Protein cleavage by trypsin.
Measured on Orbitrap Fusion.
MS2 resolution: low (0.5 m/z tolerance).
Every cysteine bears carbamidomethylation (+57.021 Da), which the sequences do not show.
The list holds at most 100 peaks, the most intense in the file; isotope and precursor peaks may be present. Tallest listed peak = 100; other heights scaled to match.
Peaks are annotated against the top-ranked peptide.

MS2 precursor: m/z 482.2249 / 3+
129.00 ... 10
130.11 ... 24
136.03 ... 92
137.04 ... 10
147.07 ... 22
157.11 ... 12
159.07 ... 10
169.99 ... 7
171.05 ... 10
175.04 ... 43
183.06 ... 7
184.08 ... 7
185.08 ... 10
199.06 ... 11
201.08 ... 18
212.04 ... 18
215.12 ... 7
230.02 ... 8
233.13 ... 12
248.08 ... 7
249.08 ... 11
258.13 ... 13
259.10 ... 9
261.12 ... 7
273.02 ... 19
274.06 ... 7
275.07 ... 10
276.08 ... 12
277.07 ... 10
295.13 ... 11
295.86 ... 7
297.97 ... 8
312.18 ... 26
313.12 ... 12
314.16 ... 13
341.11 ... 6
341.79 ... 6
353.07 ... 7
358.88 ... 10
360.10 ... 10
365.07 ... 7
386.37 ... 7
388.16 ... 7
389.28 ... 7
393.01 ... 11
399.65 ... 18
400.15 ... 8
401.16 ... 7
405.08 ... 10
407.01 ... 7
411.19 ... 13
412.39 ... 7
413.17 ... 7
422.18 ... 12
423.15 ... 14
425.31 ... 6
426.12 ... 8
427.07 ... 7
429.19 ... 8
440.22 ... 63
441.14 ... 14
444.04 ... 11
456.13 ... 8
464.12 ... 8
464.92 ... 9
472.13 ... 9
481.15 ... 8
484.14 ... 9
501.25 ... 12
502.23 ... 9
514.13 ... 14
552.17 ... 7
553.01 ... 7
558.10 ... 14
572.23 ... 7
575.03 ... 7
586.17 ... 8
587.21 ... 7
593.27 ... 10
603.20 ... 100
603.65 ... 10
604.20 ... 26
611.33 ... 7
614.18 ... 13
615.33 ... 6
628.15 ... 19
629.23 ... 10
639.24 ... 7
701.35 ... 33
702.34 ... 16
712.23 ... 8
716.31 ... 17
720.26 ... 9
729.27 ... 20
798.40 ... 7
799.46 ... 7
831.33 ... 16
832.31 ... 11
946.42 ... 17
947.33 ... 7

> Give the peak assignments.
175.04  y1
312.18  y2
440.22  y3
603.20  y4
716.31  y5
358.88  y5(2+)
831.33  y6
946.42  y7
199.06  b2
614.18  b5
729.27  b6
365.07  b6(2+)
423.15  y3-NH3
171.05  a2
295.13  b3-H2O or y2-NH3
422.18  y3-H2O or b7(2+)
136.03  imm. Y
159.07  imm. W
441.14  y3 iso1
615.33  b5 iso1
832.31  y6 iso1
947.33  y7 iso1

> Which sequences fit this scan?
1) TPNWDDIYQHR [near certain, 99%]